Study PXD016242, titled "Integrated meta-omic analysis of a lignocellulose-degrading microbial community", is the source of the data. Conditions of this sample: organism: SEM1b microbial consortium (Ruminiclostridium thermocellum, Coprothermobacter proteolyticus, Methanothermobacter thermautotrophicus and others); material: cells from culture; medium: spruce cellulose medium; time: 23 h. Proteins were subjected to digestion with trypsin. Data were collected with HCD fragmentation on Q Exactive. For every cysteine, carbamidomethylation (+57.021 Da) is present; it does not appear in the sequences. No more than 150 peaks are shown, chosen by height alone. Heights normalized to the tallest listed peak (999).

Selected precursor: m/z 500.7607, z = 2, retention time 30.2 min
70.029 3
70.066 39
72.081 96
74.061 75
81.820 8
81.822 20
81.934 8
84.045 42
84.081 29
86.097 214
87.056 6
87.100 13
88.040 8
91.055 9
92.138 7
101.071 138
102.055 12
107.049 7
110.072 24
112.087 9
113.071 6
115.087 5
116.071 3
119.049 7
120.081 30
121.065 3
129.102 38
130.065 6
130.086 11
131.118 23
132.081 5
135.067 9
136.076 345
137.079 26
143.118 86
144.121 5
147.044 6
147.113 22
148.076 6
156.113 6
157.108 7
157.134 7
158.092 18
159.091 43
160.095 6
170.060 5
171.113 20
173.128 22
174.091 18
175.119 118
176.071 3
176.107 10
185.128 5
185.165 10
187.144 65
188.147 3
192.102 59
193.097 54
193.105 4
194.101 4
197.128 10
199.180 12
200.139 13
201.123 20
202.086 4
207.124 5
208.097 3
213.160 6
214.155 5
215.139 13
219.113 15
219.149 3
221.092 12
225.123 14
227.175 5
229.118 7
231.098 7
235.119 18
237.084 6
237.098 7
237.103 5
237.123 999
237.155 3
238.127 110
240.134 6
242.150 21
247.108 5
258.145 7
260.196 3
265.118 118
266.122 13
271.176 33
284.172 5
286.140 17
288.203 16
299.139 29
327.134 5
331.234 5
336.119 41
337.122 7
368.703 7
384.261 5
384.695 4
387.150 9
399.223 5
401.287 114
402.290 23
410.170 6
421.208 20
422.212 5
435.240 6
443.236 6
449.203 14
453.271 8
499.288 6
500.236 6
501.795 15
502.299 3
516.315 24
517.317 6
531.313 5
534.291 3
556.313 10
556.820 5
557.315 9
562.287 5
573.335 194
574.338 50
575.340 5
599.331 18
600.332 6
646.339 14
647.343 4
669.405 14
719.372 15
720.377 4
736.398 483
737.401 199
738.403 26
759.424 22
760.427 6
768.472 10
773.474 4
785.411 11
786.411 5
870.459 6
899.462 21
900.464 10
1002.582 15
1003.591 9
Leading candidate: TYYGDILR (prob. 99%)
Mods: none
Error: +4.3 ppm
Matched intensity: 71%
Bonds covered: 7 of 7
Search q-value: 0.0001
Order not shown by the fragments: none
Assignments:
175.119 → y1
288.203 → y2
401.287 → y3
516.315 → y4
573.335 → y5
736.398 → y6
368.703 → y6^2
899.462 → y7
265.118 → b2
157.108 → y1-H2O
158.092 → y1-NH3
271.176 → y2-NH3
384.261 → y3-NH3
556.313 → y5-NH3
719.372 → y6-NH3
247.108 → b2-H2O
410.170 → b3-H2O
74.061 → a1
237.123 → a2
193.097 → int YG-CO
199.180 → int IL-CO
201.123 → int DI-CO
221.092 → int YG
227.175 → int IL
229.118 → int DI
286.140 → int GDI
299.139 → int YY-CO
327.134 → int YY
336.119 → int YGD
399.223 → int GDIL
449.203 → int YGDI
86.097 → immonium L/I
88.040 → immonium D
112.087 → immonium R-NH3
136.076 → immonium Y
87.100 → immonium L/I+i
137.079 → immonium Y+i
194.101 → int YG-CO+i
238.127 → a2+i
266.122 → b2+i
337.122 → int YGD+i
402.290 → y3+i
517.317 → y4+i
574.338 → y5+i
575.340 → y5+2i
720.377 → y6-NH3+i
737.401 → y6+i
738.403 → y6+2i
900.464 → y7+i